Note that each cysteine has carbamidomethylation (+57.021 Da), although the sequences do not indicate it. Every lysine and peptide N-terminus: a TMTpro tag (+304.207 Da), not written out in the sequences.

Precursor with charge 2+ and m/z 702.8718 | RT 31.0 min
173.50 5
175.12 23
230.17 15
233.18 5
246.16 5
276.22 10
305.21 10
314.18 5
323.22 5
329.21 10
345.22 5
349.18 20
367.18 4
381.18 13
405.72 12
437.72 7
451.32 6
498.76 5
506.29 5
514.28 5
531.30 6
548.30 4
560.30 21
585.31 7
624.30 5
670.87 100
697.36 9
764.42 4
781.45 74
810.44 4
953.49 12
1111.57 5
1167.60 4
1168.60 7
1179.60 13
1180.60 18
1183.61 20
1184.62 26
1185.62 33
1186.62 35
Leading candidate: M[+15.9949]GDHLWVAR (confidence 0.99)
Modified residues: oxidation on M1
Chemical formula: C56[13C]7H98N16[15N]2O16S
Error: -1.0 ppm
Explained intensity: 53%
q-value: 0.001
Taxon: Rattus norvegicus
Interpreted peaks: y1 at 175.12, y2 at 246.16, whole tag at 305.21, y5-NH3++ at 314.18, y3 at 345.22, b4++ at 381.18, b5++ at 437.72, y4-NH3 at 514.28, y4 at 531.30, b3-CH4SO at 560.30, b3 at 624.30, p-CH4SO++ at 670.87, b4-CH4SO at 697.36, y6-NH3 at 764.42, y6 at 781.45, b5-CH4SO at 810.44, y8 at 953.49

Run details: The specimen is from Rattus norvegicus. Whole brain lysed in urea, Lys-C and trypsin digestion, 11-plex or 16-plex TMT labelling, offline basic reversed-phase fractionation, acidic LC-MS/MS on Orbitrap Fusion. Enzymatic digestion was performed using trypsin. Acquisition details: instrument Orbitrap Fusion, fragmentation HCD.